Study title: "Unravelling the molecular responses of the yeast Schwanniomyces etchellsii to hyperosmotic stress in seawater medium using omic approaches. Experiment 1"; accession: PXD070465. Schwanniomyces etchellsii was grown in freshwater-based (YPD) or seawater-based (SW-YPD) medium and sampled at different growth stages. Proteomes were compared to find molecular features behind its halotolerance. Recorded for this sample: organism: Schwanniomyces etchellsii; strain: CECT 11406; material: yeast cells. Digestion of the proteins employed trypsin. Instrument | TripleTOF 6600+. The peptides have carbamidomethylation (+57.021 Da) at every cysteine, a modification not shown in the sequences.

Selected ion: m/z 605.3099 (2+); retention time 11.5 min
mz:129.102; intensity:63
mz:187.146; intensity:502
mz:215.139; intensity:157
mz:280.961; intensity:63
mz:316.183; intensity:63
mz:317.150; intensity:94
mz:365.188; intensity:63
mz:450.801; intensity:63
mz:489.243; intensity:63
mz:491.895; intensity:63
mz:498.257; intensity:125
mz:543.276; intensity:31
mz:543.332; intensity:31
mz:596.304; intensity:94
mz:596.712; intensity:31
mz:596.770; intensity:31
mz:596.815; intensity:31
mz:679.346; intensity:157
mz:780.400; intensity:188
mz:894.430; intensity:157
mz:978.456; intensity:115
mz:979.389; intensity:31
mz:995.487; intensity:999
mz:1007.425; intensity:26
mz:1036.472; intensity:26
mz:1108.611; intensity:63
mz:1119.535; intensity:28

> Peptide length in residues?
11 residues in total.

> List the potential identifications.
- TITNTSINMSK (confidence 99%)

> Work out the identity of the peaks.
129.10 y1-18; 187.15 a2; 215.14 b2; 316.18 b3; 365.19 y3; 489.24 y9-18^2+; 596.30 p-18^2+; 679.35 y6; 780.40 y7; 894.43 y8; 978.46 y9-17; 995.49 y9

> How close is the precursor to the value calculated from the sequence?
The calculated value is m/z 605.3108, and the resulting error is -1.5 ppm.